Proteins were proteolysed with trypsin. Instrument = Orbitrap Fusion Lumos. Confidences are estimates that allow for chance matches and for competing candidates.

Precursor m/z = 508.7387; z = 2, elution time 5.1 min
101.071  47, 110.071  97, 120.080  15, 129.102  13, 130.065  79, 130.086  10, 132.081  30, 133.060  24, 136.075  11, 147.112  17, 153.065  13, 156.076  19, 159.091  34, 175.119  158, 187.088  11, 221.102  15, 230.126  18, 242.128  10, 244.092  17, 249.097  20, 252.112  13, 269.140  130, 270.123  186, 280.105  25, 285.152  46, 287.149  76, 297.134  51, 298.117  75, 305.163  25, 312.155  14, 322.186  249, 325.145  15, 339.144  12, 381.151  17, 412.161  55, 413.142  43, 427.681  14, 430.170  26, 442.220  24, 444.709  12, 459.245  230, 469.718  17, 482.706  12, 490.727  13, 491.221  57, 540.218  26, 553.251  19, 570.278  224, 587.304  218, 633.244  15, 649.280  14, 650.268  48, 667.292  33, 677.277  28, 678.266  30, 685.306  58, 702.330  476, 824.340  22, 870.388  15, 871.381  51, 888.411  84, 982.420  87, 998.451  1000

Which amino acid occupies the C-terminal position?
Arginine, R.

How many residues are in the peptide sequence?
7 residues.

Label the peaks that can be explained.
175.119,y1
322.186,y2
459.245,y3
587.304,y4
702.330,y5
888.411,y6
444.709,y6^2
430.170,b3
305.163,y2-NH3
442.220,y3-NH3
570.278,y4-NH3
685.306,y5-NH3
871.381,y6-NH3
297.134,b2-H2O
298.117,b2-NH3
412.161,b3-H2O
413.142,b3-NH3
540.218,b4-H2O
677.277,b5-H2O
678.266,b5-NH3
339.144,b5-H2O^2
824.340,b6-H2O
101.071,a1
287.149,a2
244.092,internal DQ
381.151,internal DQH
110.071,imm. H
120.080,imm. F
159.091,imm. W

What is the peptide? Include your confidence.
QWDQHFR
Estimated confidence: 99%

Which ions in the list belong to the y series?
y1, y2, y3, y4, y5 and y6.

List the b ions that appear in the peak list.
b3.